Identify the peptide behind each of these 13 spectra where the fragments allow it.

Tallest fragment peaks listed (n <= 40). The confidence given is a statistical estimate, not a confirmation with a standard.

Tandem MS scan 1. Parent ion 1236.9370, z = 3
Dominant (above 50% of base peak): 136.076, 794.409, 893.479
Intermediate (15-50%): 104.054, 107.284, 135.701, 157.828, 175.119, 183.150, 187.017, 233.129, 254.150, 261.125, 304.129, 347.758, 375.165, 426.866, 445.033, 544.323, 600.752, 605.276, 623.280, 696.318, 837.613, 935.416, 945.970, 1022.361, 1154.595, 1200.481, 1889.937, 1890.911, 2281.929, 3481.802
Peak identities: {"y(8)": 794.41, "Imm-Y": 136.08, "y(9)": 893.48, "y(1)": 175.12, "internal PY-CO": 233.13, "b(12)++": 600.75, "y(11)": 1154.60, "y(18)": 1889.94, "y(6)": 544.32, "b(7)": 696.32, "b(12)": 1200.48, "Imm-M": 104.05, "internal PYGG": 375.17, "internal PY": 261.13, "internal PYGGTF": 623.28}
Best candidate: EHGMGAIMNGMAAYGTLIPYGGTFLNFVSYAAGAVR picked at isotope +1
Assignment confidence: 60%

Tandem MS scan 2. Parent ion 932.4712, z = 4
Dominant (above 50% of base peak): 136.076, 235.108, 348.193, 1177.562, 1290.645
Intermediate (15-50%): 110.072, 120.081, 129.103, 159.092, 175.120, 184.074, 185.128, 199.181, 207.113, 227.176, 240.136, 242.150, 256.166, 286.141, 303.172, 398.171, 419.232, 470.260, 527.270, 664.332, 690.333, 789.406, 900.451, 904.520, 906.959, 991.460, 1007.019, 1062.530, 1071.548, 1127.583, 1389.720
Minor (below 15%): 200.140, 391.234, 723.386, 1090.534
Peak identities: {"b(2)": 235.11, "Imm-Y": 136.08, "b(3)": 348.19, "y(11)": 1177.56, "y(12)": 1290.65, "y(3)++": 207.11, "y(6)": 690.33, "y(9)": 991.46, "y(5)": 527.27, "y(22)++": 1127.58, "y(1)": 175.12, "y(7)": 789.41, "y(20)++": 1007.02, "b(4)": 419.23, "Imm-H": 110.07, "y(21)-NH3++": 1062.53, "y(18)++": 906.96, "internal IL-CO": 199.18, "y(13)": 1389.72, "internal AL": 185.13, "internal IL": 227.18, "internal ALA": 256.17, "internal LQ": 242.15, "y(10)": 1090.53, "a(4)": 391.23}
Best candidate: YALAYSSGSATTANILQSLAAGSHVISVSDVYGGTHR picked at isotope +2
Assignment confidence: 85%
Elemental formula: C162H254N46O55
Matched intensity: 74%
Protein's organism: Neurospora crassa

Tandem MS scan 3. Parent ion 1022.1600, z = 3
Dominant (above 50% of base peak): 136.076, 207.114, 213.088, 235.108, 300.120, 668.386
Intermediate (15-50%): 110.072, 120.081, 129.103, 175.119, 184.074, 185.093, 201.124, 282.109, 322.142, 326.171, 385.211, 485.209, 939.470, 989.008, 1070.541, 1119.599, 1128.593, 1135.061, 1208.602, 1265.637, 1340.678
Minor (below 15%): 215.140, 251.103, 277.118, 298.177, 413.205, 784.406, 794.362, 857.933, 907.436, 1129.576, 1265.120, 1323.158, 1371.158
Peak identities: {"Imm-Y": 136.08, "internal PD": 213.09, "y(6)": 668.39, "a(2)": 207.11, "internal SPD": 300.12, "b(2)": 235.11, "y(20)++": 1208.60, "y(1)": 175.12, "internal PDI": 326.17, "y(18)++": 1070.54, "y(16)++": 939.47, "y(19)++": 1135.06, "Imm-F": 120.08, "y(10)": 1128.59, "y(17)++": 989.01, "internal SP": 185.09, "internal SPD-H2O": 282.11, "b(3)": 322.14, "Imm-H": 110.07, "y(12)": 1340.68, "internal IS": 201.12, "y(14)++": 784.41, "internal SPDI": 413.21, "internal FE": 277.12, "y(23)++": 1371.16, "y(15)++": 857.93, "b(7)": 794.36, "internal TI": 215.14, "y(21)++": 1265.12, "internal YS": 251.10}
Best candidate: AYSPDIFEYVYFARPDTIMDGISVHR picked at isotope +2
Assignment confidence: 99%
Elemental formula: C141H204N34O41S
Matched intensity: 85%
Protein's organism: Neurospora crassa

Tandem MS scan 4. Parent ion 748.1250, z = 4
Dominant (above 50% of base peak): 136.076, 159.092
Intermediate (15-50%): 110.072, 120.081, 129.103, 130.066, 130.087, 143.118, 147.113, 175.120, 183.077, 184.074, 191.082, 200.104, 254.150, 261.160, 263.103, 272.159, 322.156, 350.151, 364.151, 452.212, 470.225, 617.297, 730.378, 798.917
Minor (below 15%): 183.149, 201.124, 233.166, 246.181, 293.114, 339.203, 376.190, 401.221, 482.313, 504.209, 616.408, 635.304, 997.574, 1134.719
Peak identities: {"Imm-Y": 136.08, "Imm-W": 159.09, "b(2)": 200.10, "y(1)-H2O": 129.10, "y(14)++": 798.92, "y(1)": 147.11, "b(2)-NH3": 183.08, "Imm-H": 110.07, "y(1)-NH3": 130.09, "y(2)": 246.18, "y(6)": 616.41}
Best candidate: AQVGISSVWYEGNPC[Carbamidomethyl]NMHLLDLSGLVK picked at isotope +2
Assignment confidence: 55%
Other possibilities: AQVGISSVWYEGN[Deamidated]PC[Carbamidomethyl]NMHLLDLSGLVK picked at isotope +1 (5%)

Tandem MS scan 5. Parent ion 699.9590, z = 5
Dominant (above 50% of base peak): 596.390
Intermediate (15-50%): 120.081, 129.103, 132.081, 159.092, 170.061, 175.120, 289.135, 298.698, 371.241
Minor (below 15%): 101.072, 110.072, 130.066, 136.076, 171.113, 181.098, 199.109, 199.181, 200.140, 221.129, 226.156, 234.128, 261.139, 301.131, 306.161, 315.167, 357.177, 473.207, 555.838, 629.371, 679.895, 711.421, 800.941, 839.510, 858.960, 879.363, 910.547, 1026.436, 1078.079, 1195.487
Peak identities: {"y(5)": 596.39, "Imm-W": 159.09, "y(3)": 371.24, "y(5)++": 298.70, "Imm-F": 120.08, "y(1)": 175.12, "Imm-H": 110.07, "a(2)": 306.16, "y(6)": 711.42, "y(12)++": 679.90, "Imm-Y": 136.08, "y(8)": 910.55, "y(7)": 839.51, "y(10)++": 555.84, "y(11)++": 629.37, "internal AK": 200.14, "internal KP": 226.16, "b(9)-NH3": 1195.49, "internal PT": 199.11, "internal YH": 301.13, "y(19)++": 1078.08, "internal PT-CO": 171.11, "y(14)++": 800.94, "internal PT-H2O": 181.10, "internal AKD": 315.17, "internal LQD": 357.18, "Imm-Q": 101.07}
Best candidate: WFDSNYHYVKPTLQDNQTFSLAKDPKPVR picked at isotope +1
Assignment confidence: 85%
Elemental formula: C161H236N42O46
Matched intensity: 69%
Protein's organism: Neurospora crassa

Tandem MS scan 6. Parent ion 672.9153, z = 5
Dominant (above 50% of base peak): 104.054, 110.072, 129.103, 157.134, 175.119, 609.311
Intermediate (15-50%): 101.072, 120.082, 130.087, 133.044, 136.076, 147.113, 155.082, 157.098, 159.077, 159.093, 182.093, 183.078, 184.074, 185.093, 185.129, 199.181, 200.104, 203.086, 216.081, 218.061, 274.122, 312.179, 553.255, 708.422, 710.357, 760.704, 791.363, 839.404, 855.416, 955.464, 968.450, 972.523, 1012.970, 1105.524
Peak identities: {"y(1)": 175.12, "internal AI-CO": 157.13, "y(5)": 609.31, "Imm-H": 110.07, "Imm-M": 104.05, "y(2)": 312.18, "Imm-F": 120.08, "y(7)": 839.40, "internal AI": 185.13, "y(8)": 968.45, "Imm-C(cam)": 133.04, "y(20)+++": 760.70, "y(6)": 710.36, "internal MAA": 274.12, "a(1)": 101.07, "internal GC[Carbamidomethyl]": 218.06, "internal MA": 203.09, "y(17)++": 1012.97, "b(2)": 200.10, "y(9)++": 553.26, "y(13)++": 791.36, "internal SA": 159.08, "y(16)++": 955.46, "b(2)-H2O": 182.09, "y(14)++": 855.42, "b(2)-NH3": 183.08}
Best candidate: QAITSAGTGC[Carbamidomethyl]MAALDAEKFLSEHEETPAEHR picked at isotope +3
Assignment confidence: 90%
Elemental formula: C140H221N41O51S2
Matched intensity: 69%
Protein's organism: Neurospora crassa

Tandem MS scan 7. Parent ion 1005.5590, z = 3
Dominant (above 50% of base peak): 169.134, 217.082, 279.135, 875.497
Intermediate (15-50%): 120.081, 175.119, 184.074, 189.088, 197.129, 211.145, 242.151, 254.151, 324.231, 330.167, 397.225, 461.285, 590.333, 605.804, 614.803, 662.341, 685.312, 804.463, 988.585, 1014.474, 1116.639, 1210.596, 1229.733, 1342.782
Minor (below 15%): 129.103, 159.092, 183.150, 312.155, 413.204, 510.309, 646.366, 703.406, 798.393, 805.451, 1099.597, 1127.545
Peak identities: {"b(2)": 217.08, "y(8)": 875.50, "internal PV-CO": 169.13, "y(10)": 1116.64, "a(2)": 189.09, "y(7)": 804.46, "y(11)": 1229.73, "y(9)": 988.59, "y(1)": 175.12, "internal IP": 211.15, "b(3)": 330.17, "internal PV": 197.13, "y(4)": 461.29, "internal PVG": 254.15, "y(12)": 1342.78, "b(10)": 1014.47, "b(12)-H2O": 1210.60, "y(5)": 590.33, "internal LQ": 242.15, "y(6)": 703.41, "b(3)-H2O": 312.16, "internal IP-CO": 183.15, "y(10)-NH3": 1099.60, "b(11)": 1127.55}
Best candidate: SEIPVGSTQDLTDLTLLLQLATLETGKR picked at isotope +2
Assignment confidence: 99%
Elemental formula: C131H226N34O46
Matched intensity: 69%
Protein's organism: Neurospora crassa

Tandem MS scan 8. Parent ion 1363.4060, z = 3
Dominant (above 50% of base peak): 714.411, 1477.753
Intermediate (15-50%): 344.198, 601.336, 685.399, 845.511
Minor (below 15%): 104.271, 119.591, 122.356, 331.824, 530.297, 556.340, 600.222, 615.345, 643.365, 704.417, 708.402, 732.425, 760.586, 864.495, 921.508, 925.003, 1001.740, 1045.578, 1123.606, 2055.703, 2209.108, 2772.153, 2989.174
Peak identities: {"y(14)": 1477.75, "b(7)-H2O": 714.41, "b(6)-H2O": 601.34, "internal PVF": 344.20, "b(8)": 845.51, "y(6)": 708.40, "b(7)": 732.43, "y(9)": 921.51, "y(11)": 1123.61, "b(10)": 1045.58, "y(8)": 864.50}
Best candidate: VLYAATLLAEPSLLEPVFLVEIQVPEQAMGGVYGVLTR picked at isotope +2
Assignment confidence: 40%
Other possibilities: VLYAATLLAEPSLLEPVFLVEIQ[Deamidated]VPEQAMGGVYGVLTR picked at isotope +1 (15%)

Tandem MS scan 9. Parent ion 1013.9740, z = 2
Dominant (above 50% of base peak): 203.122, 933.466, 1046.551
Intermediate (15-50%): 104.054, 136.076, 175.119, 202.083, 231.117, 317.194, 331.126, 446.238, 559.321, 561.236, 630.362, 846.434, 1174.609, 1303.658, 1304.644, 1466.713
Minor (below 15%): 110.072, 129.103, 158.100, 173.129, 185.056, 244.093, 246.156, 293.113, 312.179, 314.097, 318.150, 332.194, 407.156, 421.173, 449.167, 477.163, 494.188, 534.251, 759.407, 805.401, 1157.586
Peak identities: {"y(9)": 933.47, "a(2)": 203.12, "y(10)": 1046.55, "y(11)": 1174.61, "y(12)": 1303.66, "internal SNE": 331.13, "y(8)": 846.43, "y(6)": 630.36, "y(3)": 317.19, "internal SN": 202.08, "y(1)": 175.12, "b(2)": 231.12, "y(4)": 446.24, "y(5)": 559.32, "y(13)": 1466.71, "Imm-Y": 136.08, "b(5)": 561.24, "Imm-M": 104.05, "y(11)-NH3": 1157.59, "y(7)": 759.41, "internal NE": 244.09, "y(2)": 246.16, "internal EY": 293.11, "b(3)": 318.15, "internal YEQ": 421.17, "internal SNEY": 494.19, "internal NEY": 407.16}
Best candidate: MVSNEYEQLSSEALEAAR
Assignment confidence: 99%
Elemental formula: C84H135N23O33S
Precursor error: +1.0 ppm
Matched intensity: 85%
Protein's organism: Neurospora crassa

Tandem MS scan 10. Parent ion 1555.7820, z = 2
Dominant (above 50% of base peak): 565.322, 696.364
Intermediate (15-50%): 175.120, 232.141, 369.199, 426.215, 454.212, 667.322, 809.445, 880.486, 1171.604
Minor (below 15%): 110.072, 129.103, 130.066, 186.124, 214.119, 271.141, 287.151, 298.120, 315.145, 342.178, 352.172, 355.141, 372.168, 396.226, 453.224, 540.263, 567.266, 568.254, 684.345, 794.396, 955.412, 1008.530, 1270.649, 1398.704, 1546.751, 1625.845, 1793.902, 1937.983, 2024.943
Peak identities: {"y(5)": 565.32, "y(6)": 696.36, "b(6)-NH3": 667.32, "y(2)": 232.14, "y(3)": 369.20, "y(10)": 1171.60, "y(8)": 880.49, "y(1)": 175.12, "b(4)-NH3": 454.21, "y(7)": 809.45, "internal GVN": 271.14, "b(5)-NH3": 568.25, "y(12)": 1398.70, "b(3)-NH3": 355.14, "b(3)": 372.17, "internal VN": 214.12, "y(9)": 1008.53, "y(11)": 1270.65, "internal VN-CO": 186.12, "b(2)": 315.15, "b(4)-H2O": 453.22, "Imm-H": 110.07, "internal NVQ": 342.18, "y(18)": 1937.98, "y(3)-NH3": 352.17, "b(6)": 684.35, "b(8)-NH3": 955.41, "y(14)": 1625.85, "internal PANL": 396.23, "precursor-NH3++": 1546.75, "b(2)-NH3": 298.12, "b(5)-H2O": 567.27, "b(7)-H2O": 794.40, "a(2)": 287.15}
Best candidate: QWGVNVQC[Carbamidomethyl]LSGSPANLQVYQAIMPVHGR picked at isotope +1
Assignment confidence: 95%
Elemental formula: C136H213N41O39S2
Matched intensity: 88%
Protein's organism: Neurospora crassa

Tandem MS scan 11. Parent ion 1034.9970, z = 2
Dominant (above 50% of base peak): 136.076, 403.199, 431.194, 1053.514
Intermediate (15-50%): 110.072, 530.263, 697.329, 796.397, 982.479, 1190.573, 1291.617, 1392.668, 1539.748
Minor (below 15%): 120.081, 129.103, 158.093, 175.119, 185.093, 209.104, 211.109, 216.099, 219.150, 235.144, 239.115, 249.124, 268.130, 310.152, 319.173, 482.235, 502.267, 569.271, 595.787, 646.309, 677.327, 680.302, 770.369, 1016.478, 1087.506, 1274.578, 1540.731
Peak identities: {"Imm-Y": 136.08, "b(4)": 431.19, "a(4)": 403.20, "y(9)": 1053.51, "y(8)": 982.48, "b(5)": 530.26, "y(10)": 1190.57, "y(7)": 796.40, "y(6)": 697.33, "y(12)": 1392.67, "Imm-H": 110.07, "y(11)": 1291.62, "y(13)": 1539.75, "a(5)": 502.27, "y(5)": 569.27, "b(3)": 268.13, "y(1)": 175.12, "Imm-F": 120.08, "internal HA": 209.10, "internal TH": 239.12, "b(6)": 677.33, "y(3)": 319.17, "y(10)++": 595.79, "y(6)-NH3": 680.30, "y(4)": 482.24, "internal QS": 216.10, "b(10)": 1087.51, "b(9)": 1016.48, "y(13)++": 770.37, "b(2)": 211.11, "y(1)-NH3": 158.09, "y(11)++": 646.31, "internal FT": 249.12, "y(11)-NH3": 1274.58, "internal THA": 310.15}
Best candidate: LN[Ammonia-loss]GYVFTTHAWVQSYGSR
Assignment confidence: 75%

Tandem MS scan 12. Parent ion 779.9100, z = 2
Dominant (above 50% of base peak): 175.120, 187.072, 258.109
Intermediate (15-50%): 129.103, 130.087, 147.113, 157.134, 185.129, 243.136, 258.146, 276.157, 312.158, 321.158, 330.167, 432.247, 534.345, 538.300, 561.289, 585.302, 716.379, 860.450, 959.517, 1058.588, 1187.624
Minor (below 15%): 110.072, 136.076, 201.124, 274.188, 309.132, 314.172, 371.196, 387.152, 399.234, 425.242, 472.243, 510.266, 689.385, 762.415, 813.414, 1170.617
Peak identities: {"b(3)": 258.11, "b(2)": 187.07, "y(8)": 860.45, "y(9)": 959.52, "y(1)-H2O": 129.10, "y(10)": 1058.59, "internal AI-CO": 157.13, "y(2)-H2O": 258.15, "internal IE": 243.14, "internal AI": 185.13, "y(1)": 147.11, "y(11)": 1187.62, "y(5)": 561.29, "y(4)": 432.25, "y(1)-NH3": 130.09, "y(2)": 276.16, "y(6)": 689.39, "internal EAI": 314.17, "b(4)": 371.20, "internal VGNK": 399.23}
Best candidate: GEAIEVVGNKEGVEK picked at isotope +1
Assignment confidence: 99%
Elemental formula: C66H112N18O25
Matched intensity: 65%
Protein's organism: Neurospora crassa

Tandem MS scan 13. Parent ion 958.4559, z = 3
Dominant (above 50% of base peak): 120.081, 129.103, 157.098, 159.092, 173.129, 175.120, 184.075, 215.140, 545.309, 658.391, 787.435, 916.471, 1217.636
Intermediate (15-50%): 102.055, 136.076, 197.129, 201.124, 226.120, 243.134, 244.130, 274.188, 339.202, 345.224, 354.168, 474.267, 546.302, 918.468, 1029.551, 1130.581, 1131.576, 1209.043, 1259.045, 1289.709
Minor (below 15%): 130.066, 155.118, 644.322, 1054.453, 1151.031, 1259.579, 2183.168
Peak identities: {"a(2)": 129.10, "y(8)": 916.47, "internal SI-CO": 173.13, "y(11)": 1217.64, "y(1)": 175.12, "y(5)": 545.31, "internal IT": 215.14, "y(6)": 658.39, "Imm-W": 159.09, "b(2)": 157.10, "y(7)": 787.44, "b(3)": 244.13, "y(3)": 345.22, "internal SI": 201.12, "y(4)": 474.27, "internal IT-H2O": 197.13, "y(9)": 1029.55, "b(3)-H2O": 226.12, "internal LE": 243.13, "Imm-E": 102.06, "b(4)-H2O": 339.20, "y(2)": 274.19, "b(10)": 1054.45, "y(20)++": 1151.03, "b(7)": 644.32}
Best candidate: GVSITDAC[Carbamidomethyl]IDWESTVSTLEELAEAVR and a sodium ion in place of a proton (+21.982 Da), position not fixed by the fragments
Assignment confidence: 90%
Protein's organism: Neurospora crassa

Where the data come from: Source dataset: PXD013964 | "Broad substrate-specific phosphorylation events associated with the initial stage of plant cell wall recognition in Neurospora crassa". Organism: Neurospora crassa. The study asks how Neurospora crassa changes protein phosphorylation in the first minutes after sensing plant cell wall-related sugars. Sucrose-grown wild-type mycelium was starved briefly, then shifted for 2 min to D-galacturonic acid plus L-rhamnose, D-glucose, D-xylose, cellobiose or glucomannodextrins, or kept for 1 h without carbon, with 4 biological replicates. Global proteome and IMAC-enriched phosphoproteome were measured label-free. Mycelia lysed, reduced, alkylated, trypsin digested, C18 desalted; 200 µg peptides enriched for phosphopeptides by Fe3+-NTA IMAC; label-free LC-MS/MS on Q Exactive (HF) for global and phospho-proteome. The sample: strain: FGSC 2489; genotype: wild type; medium: Vogel's salts, pre-grown on 2% sucrose; treatment: D-xylose; dose: 2 mM; time: 2 minute. Proteolysis was carried out with trypsin.